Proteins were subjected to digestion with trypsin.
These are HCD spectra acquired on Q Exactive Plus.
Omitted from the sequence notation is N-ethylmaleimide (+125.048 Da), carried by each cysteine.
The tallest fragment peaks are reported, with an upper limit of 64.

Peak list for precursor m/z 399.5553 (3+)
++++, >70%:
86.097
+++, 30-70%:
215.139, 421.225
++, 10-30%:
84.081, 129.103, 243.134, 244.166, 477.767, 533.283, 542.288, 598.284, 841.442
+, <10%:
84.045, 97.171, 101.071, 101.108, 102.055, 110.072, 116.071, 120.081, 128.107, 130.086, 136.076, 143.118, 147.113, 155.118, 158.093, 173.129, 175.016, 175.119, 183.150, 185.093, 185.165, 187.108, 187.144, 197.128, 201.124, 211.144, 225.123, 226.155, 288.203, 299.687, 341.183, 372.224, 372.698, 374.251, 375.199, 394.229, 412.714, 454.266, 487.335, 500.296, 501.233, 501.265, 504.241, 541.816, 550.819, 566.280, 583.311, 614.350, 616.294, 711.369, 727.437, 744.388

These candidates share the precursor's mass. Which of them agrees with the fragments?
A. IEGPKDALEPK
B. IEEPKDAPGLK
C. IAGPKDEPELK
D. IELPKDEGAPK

Answer: D (IELPKDEGAPK).

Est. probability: 0.99
Peak labels: 84.045 [immonium E-18], 84.081 [immonium K-17], 86.097 [immonium L/I], 101.108 [immonium K], 102.055 [immonium E], 129.103 [y1-18], 130.086 [y1-17], 147.113 [y1], 183.150 [int. LP-28], 211.144 [int. LP], 215.139 [a2], 225.123 [b2-18], 226.155 [y2-18], 243.134 [b2], 244.166 [y2], 341.183 [int. PKD], 372.224 [y4], 372.698 [y7^2+], 412.714 [y8-17^2+], 421.225 [y8^2+], 454.266 [int. LPKD], 477.767 [y9^2+], 501.265 [y5], 533.283 [y10-18^2+], 542.288 [y10^2+], 598.284 [y6-18], 616.294 [y6], 744.388 [y7], 841.442 [y8]